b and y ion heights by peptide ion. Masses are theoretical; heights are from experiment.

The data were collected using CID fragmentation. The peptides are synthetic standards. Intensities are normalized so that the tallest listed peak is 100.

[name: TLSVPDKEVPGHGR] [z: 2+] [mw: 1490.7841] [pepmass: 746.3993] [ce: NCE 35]
m/z	Int.	Ion
215.139	2	b2
232.140	1	y2
302.171	5	b3
369.199	2	y3
371.211	1	b7(2+)
376.196	1	y7(2+)
401.239	3	b4
426.221	2	y4
440.243	6	y8(2+)
485.266	1	b9(2+)
497.757	1	y9(2+)
498.292	1	b5
523.274	48	y5
533.793	1	b10(2+)
546.283	43	y10(2+)
562.303	1	b11(2+)
595.817	17	y11(2+)
613.319	47	b6
622.342	14	y6
630.833	2	b12(2+)
639.333	21	y12(2+)
659.344	1	b13(2+)
695.875	3	y13(2+)
751.385	3	y7
870.457	6	b8
879.480	16	y8
969.525	14	b9
994.506	3	y9
1066.578	1	b10
1091.559	100	y10
1123.599	1	b11
1190.628	2	y11
1260.658	3	b12
1277.660	5	y12
1317.680	9	b13

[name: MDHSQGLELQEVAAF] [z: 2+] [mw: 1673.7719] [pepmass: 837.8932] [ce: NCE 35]
m/z	Int.	Ion
237.123	1	y2
308.160	3	y3
384.134	1	b3
385.169	1	b7(2+)
407.229	3	y4
449.690	1	b8(2+)
471.166	1	b4
506.232	1	b9(2+)
536.271	2	y5
570.261	1	b10(2+)
599.224	9	b5
634.782	14	b11(2+)
656.246	3	b6
664.330	7	y6
684.317	17	b12(2+)
719.835	46	b13(2+)
755.354	100	b14(2+)
769.330	9	b7
772.373	4	y14(2+)
777.414	6	y7
898.372	11	b8
906.457	4	y8
1011.456	10	b9
1019.541	1	y9
1076.562	3	y10
1139.515	12	b10
1204.621	1	y11
1268.558	8	b11
1291.653	1	y12
1367.626	20	b12
1428.712	1	y13
1438.663	5	b13
1509.700	1	b14

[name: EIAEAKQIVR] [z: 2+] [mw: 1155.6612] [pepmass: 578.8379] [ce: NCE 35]
m/z	Int.	Ion
175.119	8	y1
243.134	6	b2
274.187	9	y2
314.171	5	b3
321.676	1	b6(2+)
322.216	2	y5(2+)
357.735	23	y6(2+)
387.271	15	y3
422.256	6	y7(2+)
442.248	1	b8(2+)
443.214	6	b4
457.775	100	y8(2+)
491.782	1	b9(2+)
514.251	38	b5
514.317	38	y9(2+)
515.330	50	y4
642.346	3	b6
643.425	41	y5
714.462	62	y6
770.404	4	b7
843.505	28	y7
883.488	4	b8
914.542	49	y8
982.557	8	b9
1027.626	1	y9

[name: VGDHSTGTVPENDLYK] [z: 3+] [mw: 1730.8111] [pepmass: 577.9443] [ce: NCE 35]
m/z	Int.	Ion
205.095	1	b4(2+)
212.134	1	y3(2+)
272.124	1	b3
299.135	1	b6(2+)
310.176	1	y2
326.669	1	y5(2+)
327.646	1	b7(2+)
378.170	2	b8(2+)
391.190	1	y6(2+)
409.183	1	b4
423.260	1	y3
427.704	24	b9(2+)
439.716	100	y7(2+)
476.230	1	b10(2+)
489.251	4	y8(2+)
496.215	1	b5
538.287	1	y4
539.774	1	y9(2+)
540.751	1	b11(2+)
597.263	1	b6
597.773	1	b12(2+)
652.330	1	y5
654.284	1	b7
655.286	1	b13(2+)
662.325	1	y12(2+)
755.332	10	b8
781.373	2	y6
793.360	1	b15(2+)
816.879	1	y15(2+)
854.400	33	b9
878.425	50	y7
951.453	1	b10
977.494	1	y8
1078.542	1	y9
1080.496	1	b11

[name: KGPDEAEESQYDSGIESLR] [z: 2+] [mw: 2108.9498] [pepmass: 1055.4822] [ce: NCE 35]
m/z	Int.	Ion
375.235	9	y3
398.203	7	b4
472.204	1	b9(2+)
504.278	6	y4
520.256	1	y9(2+)
527.246	2	b5
536.233	1	b10(2+)
584.286	1	y10(2+)
598.283	3	b6
617.362	3	y5
617.765	3	b11(2+)
627.802	1	y11(2+)
674.383	10	y6
675.278	2	b12(2+)
692.323	1	y12(2+)
727.326	9	b7
747.305	1	b14(2+)
761.415	100	y7
792.363	1	y14(2+)
803.847	1	b15(2+)
856.368	15	b8
868.368	1	b16(2+)
876.442	24	y8
914.398	1	y16(2+)
943.400	8	b9
962.924	12	y17(2+)
991.435	27	y18(2+)
1039.505	33	y9
1071.459	6	b10
1167.564	13	y10
1234.522	10	b11
1254.596	54	y11
1349.549	69	b12
1383.639	36	y12
1436.581	4	b13
1493.603	1	b14
1512.681	22	y13
1583.718	22	y14
1606.687	7	b15
1712.761	28	y15
1735.729	7	b16
1822.761	1	b17
1827.788	2	y16
1924.841	1	y17
1935.845	5	b18
1981.862	3	y18

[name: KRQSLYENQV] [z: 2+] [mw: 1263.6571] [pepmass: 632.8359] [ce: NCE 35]
m/z	Int.	Ion
246.145	7	y2
285.203	9	b2
360.188	14	y3
413.262	4	b3
453.246	10	b7(2+)
489.230	6	y4
500.294	8	b4
510.267	41	b8(2+)
568.788	5	y9(2+)
574.296	93	b9(2+)
613.378	59	b5
652.294	17	y5
765.378	4	y6
776.441	64	b6
852.410	2	y7
905.484	100	b7
980.468	4	y8
1019.527	37	b8
1136.569	16	y9
1147.585	2	b9

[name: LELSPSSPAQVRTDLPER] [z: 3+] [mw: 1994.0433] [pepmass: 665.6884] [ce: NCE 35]
m/z	Int.	Ion
201.111	1	y3(2+)
243.134	9	b2
304.162	1	y2
356.218	4	b3
401.214	1	y3
443.250	9	b4
493.275	1	y8(2+)
514.298	3	y4
540.303	1	b5
557.304	1	y9(2+)
592.823	1	y10(2+)
627.335	1	b6
629.325	1	y5
633.346	1	b12(2+)
641.349	4	y11(2+)
684.865	2	y12(2+)
714.367	1	b7
728.381	4	y13(2+)
730.373	1	y6
741.383	1	b14(2+)
776.908	100	y14(2+)
811.420	1	b8
820.424	45	y15(2+)
846.452	1	b16(2+)
876.966	61	y16(2+)
882.457	1	b9
886.474	1	y7
910.973	1	b17(2+)
941.487	2	y17(2+)
985.543	1	y8
1010.515	1	b10
1109.584	1	b11
1184.638	1	y10
1366.733	1	b13

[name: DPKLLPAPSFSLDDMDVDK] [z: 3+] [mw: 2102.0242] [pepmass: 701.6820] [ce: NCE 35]
m/z	Int.	Ion
213.087	1	b2
262.140	11	y2
284.179	1	b5(2+)
304.141	1	y5(2+)
332.705	1	b6(2+)
341.182	2	b3
361.208	5	y3
361.655	5	y6(2+)
368.224	2	b7(2+)
416.750	3	b8(2+)
419.168	2	y7(2+)
454.266	4	b4
460.266	4	b9(2+)
476.235	20	y4
519.226	5	y9(2+)
533.800	12	b10(2+)
567.350	46	b5
577.316	34	b11(2+)
592.761	8	y10(2+)
607.276	10	y5
633.858	33	b12(2+)
636.277	2	y11(2+)
664.403	8	b6
684.803	37	y12(2+)
691.372	22	b13(2+)
720.322	1	y13(2+)
722.303	17	y6
735.440	53	b7
748.885	12	b14(2+)
768.848	21	y14(2+)
814.405	26	b15(2+)
825.390	2	y15(2+)
832.493	1	b8
837.329	100	y7
871.919	14	b16(2+)
881.932	1	y16(2+)
919.525	10	b9
945.979	9	y17(2+)
950.414	36	y8
978.967	21	b18(2+)
994.506	1	y18(2+)
1037.446	33	y9
1066.593	4	b10
1153.625	2	b11
1184.514	5	y10
1271.546	2	y11
1368.599	1	y12
1439.636	1	y13
1496.763	1	b14

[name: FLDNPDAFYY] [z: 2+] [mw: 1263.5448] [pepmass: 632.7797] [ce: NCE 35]
m/z	Int.	Ion
182.081	12	y1
261.160	3	b2
345.145	72	y2
376.187	3	b3
490.230	28	b4
492.213	33	y3
563.250	9	y4
587.282	22	b5
678.277	4	y5
702.309	8	b6
773.346	30	b7
775.330	33	y6
889.373	2	y7
920.415	100	b8
1004.400	2	y8
1083.478	82	b9

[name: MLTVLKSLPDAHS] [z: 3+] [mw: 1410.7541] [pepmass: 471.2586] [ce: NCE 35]
m/z	Int.	Ion
215.090	1	y4(2+)
243.109	2	y2
245.132	7	b2
263.616	7	y5(2+)
314.146	2	y3
320.158	1	y6(2+)
343.717	1	b6(2+)
346.180	1	b3
363.674	1	y7(2+)
387.233	1	b7(2+)
429.173	1	y4
443.775	100	b8(2+)
445.248	1	b4
484.264	5	y9(2+)
492.302	1	b9(2+)
526.226	18	y5
533.798	4	y10(2+)
549.815	1	b10(2+)
558.332	1	b5
584.322	43	y11(2+)
585.334	35	b11(2+)
639.310	1	y6
640.864	8	y12(2+)
686.427	1	b6
726.342	2	y7
773.459	2	b7
854.437	1	y8
886.543	2	b8
967.521	1	y9
1066.589	1	y10

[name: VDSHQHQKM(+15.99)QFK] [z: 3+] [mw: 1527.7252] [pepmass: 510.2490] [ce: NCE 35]
m/z	Int.	Ion
211.624	1	y3(2+)
215.103	7	b2
284.130	1	b5(2+)
294.181	4	y2
349.189	1	y5(2+)
352.659	2	b6(2+)
413.218	9	y6(2+)
422.240	1	y3
439.194	100	b4
480.736	5	b8(2+)
481.747	10	y7(2+)
545.777	12	y8(2+)
567.252	7	b5
569.275	9	y4
614.306	17	y9(2+)
618.283	9	b10(2+)
657.822	37	y10(2+)
691.817	11	b11(2+)
697.370	12	y5
704.311	7	b6
715.336	58	y11(2+)
825.429	1	y6
832.370	3	b7
960.465	2	b8
962.488	2	y7
1090.546	2	y8

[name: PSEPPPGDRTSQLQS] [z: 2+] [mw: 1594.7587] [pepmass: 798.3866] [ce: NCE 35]
m/z	Int.	Ion
234.108	1	y2
314.135	2	b3
347.193	1	y3
410.220	1	y7(2+)
411.187	1	b4
467.225	1	b9(2+)
475.251	1	y4
496.244	1	y9(2+)
508.240	1	b5
517.749	1	b10(2+)
544.770	4	y10(2+)
561.265	1	b11(2+)
562.283	1	y5
593.297	13	y11(2+)
605.293	1	b6
625.294	1	b12(2+)
641.823	100	y12(2+)
662.314	1	b7
663.331	1	y6
681.836	3	b13(2+)
706.344	1	y13(2+)
745.865	15	b14(2+)
777.341	3	b8
819.432	5	y7
933.442	1	b9
934.459	1	y8
991.480	1	y9
1034.490	1	b10
1088.533	6	y10
1121.522	1	b11
1185.586	6	y11
1249.581	1	b12
1282.639	11	y12
1362.665	1	b13
1411.681	1	y13
1490.723	1	b14
1498.713	1	y14

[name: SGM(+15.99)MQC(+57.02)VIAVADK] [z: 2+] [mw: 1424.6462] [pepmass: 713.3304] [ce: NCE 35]
m/z	Int.	Ion
262.140	9	y2
292.096	11	b3
333.177	75	y3
358.221	1	y7(2+)
423.137	9	b4
432.245	23	y4
438.236	1	y8(2+)
502.266	2	y9(2+)
503.282	49	y5
551.195	15	b5
616.366	24	y6
641.304	31	y11(2+)
669.814	6	y12(2+)
715.435	1	y7
810.294	16	b7
875.466	52	y8
923.378	32	b8
994.415	23	b9
1003.524	34	y9
1093.484	100	b10
1134.565	33	y10
1164.521	16	b11
1279.548	7	b12
1281.600	1	y11
1338.621	1	y12

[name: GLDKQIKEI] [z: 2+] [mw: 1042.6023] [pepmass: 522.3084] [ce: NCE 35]
m/z	Int.	Ion
171.113	4	b2
261.145	5	y2
271.650	1	b5(2+)
286.140	4	b3
328.192	1	b6(2+)
379.742	10	y6(2+)
389.239	17	y3
392.240	5	b7(2+)
414.235	6	b4
437.256	13	y7(2+)
456.761	100	b8(2+)
493.798	3	y8(2+)
502.324	7	y4
542.293	9	b5
630.382	6	y5
655.377	46	b6
758.477	7	y6
783.472	28	b7
873.504	10	y7
912.515	3	b8